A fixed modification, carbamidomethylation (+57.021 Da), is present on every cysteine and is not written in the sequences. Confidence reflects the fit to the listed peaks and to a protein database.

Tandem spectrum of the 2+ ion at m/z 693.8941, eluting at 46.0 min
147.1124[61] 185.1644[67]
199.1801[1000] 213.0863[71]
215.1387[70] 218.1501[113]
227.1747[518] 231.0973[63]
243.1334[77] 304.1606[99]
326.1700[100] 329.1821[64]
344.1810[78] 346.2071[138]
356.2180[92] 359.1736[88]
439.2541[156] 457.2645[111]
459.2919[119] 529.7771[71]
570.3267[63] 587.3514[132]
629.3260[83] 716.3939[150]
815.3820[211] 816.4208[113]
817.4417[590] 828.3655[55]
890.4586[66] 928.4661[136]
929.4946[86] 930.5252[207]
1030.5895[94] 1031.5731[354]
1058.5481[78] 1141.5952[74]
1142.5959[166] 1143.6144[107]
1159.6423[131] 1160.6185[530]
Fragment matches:
147.11 → y1
199.18 → a2
213.09 → internal ET-H2O
215.14 → internal TL
218.15 → y2
227.17 → b2
231.10 → internal ET
243.13 → internal IE
326.17 → internal IET-H2O
329.18 → y3-NH3
344.18 → internal IET
346.21 → y3
356.22 → b3
439.25 → b4-H2O
457.26 → b4
459.29 → y4
570.33 → y5-NH3
587.35 → y5
716.39 → y6
817.44 → y7
930.53 → y8
1031.57 → y9
1142.60 → y10-H2O
1160.62 → y10
Best hit: IIETLTQ(+0.98)QLQAK (98%)
Modifications: deamidation on Q7; Calculated monoisotopic mass: 1385.7766 Da; Error: -2.1 ppm; Matched intensity: 76%; Bond coverage: 10 of 11; Source protein: Prefoldin subunit 2 (PFDN2, Q9UHV9); Species: Homo sapiens; Observed mass: 1385.774 Da; Order not fixed by the main ion series: none

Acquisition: The specimen is from Homo sapiens. The digest was prepared with trypsin. The spectra were recorded with HCD fragmentation.